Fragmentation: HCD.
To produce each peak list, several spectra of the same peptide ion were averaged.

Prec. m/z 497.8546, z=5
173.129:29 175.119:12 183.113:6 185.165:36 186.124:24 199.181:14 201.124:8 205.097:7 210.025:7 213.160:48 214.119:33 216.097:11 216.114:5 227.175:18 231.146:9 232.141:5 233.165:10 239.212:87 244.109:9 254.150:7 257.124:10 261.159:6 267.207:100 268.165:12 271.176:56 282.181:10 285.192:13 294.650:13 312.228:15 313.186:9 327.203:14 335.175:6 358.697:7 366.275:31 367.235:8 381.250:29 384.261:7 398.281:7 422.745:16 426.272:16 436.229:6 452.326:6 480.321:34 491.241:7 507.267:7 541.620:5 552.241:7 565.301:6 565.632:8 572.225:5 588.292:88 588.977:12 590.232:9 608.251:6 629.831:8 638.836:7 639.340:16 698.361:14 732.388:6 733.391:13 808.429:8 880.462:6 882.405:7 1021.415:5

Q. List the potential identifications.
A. FGMAGGSIAANIHLEGDKKPMQGR, very high

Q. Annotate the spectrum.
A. 175.119: y1; 205.097: b2; 232.141: y2; 257.124: internal AAN; 294.650: y5^2; 358.697: y6^2; 422.745: y7^2; 436.229: internal ANIH; 491.241: y4; 541.620: y14^3; 565.301: y15^3; 565.632: y15^3 iso1; 588.292: y5; 588.977: y16^3; 608.251: b7; 629.831: y11^2; 698.361: y12^2

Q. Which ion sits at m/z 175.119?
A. The ion observed at m/z 175.119 is y1. It represents the last residue (R), charge 1+.

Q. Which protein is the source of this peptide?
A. AsmA family protein YhjG (yhjG, P37645), residues 453 to 476.

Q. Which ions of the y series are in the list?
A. y1, y2, y4, y5, y6, y7, y11, y12, y14, y15 and y16.

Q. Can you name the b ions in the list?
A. b2 and b7.